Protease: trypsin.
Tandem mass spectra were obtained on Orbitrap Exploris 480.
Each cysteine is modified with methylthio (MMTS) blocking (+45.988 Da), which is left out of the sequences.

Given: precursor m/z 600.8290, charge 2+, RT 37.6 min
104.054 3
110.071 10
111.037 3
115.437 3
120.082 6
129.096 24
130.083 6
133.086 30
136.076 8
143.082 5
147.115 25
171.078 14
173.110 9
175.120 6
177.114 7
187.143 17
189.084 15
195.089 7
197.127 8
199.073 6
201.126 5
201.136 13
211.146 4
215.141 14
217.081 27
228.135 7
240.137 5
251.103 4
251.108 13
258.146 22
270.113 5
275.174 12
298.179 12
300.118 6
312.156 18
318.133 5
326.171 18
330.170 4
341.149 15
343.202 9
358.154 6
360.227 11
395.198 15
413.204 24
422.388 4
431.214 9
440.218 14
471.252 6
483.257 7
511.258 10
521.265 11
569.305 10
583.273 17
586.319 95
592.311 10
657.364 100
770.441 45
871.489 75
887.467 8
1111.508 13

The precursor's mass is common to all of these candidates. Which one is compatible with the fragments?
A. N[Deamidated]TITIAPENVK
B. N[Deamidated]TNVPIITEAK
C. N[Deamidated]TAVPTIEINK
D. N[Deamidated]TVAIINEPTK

Choice A (N[Deamidated]TITIAPENVK). Count of matched b and y ions: 9 for A, 2 for B, 2 for C and 2 for D.

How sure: very high
Annotation: 147.115 [y1], 187.143 [int(TI-CO)], 189.084 [a2], 197.127 [int(TI-H2O)], 199.073 [b2-H2O], 215.141 [int(TI)], 217.081 [b2], 312.156 [b3-H2O], 330.170 [b3], 343.202 [y3-NH3], 360.227 [y3], 413.204 [b4-H2O], 431.214 [b4], 440.218 [int(PENV)], 471.252 [y4-H2O], 586.319 [y5], 592.311 [precursor-NH3++], 657.364 [y6], 770.441 [y7], 871.489 [y8]